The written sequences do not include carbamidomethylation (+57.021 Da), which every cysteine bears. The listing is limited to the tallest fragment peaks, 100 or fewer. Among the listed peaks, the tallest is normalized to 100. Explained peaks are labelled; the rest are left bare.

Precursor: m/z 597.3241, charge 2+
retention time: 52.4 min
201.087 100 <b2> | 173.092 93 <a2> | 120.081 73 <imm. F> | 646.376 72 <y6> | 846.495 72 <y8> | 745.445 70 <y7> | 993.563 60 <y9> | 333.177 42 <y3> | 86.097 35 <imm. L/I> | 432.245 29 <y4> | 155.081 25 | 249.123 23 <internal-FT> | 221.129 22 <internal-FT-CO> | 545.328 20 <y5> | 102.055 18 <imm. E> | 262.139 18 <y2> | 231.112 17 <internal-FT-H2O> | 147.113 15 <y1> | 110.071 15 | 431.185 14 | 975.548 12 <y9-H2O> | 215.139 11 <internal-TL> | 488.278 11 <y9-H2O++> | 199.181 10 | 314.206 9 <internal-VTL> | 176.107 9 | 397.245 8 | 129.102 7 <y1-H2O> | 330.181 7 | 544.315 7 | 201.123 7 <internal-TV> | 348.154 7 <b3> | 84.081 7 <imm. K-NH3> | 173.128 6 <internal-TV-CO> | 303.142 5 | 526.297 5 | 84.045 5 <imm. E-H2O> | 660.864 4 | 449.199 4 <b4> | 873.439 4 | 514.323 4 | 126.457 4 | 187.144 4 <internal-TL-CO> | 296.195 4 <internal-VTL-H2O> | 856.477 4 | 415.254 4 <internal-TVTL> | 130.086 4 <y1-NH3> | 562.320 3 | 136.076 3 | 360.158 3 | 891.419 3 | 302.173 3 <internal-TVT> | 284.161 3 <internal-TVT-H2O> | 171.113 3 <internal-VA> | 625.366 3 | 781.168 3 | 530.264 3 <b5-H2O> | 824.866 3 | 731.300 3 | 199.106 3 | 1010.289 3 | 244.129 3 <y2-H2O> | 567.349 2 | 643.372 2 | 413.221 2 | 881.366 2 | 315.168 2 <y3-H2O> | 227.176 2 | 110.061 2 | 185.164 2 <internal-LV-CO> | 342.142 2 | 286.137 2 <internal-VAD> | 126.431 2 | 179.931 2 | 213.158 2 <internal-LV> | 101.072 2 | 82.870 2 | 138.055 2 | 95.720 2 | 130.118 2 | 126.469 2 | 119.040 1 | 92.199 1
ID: AEFTVTLVADK (very strong)
Molecular formula: C54H88N12O18
Monoisotopic mass: 1192.6340 Da
Share of listed intensity explained: 83%
Bonds covered: 9 of 10
Source protein: Aminopeptidase (SMACR_00380, A0A8S8ZP02)
Precursor neutral mass: 1192.634 Da

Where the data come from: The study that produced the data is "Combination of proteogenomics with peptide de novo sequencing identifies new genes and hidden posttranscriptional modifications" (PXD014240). The sample was prepared from Sordaria macrospora. Conditions of this sample: strain: R19027 (wild type); genotype: wild type; genome: PRJNA391581; material: mycelium; time: 7 days; medium: BMM liquid medium; method: trypsin digestion, pH 8. Digestion of the proteins employed trypsin.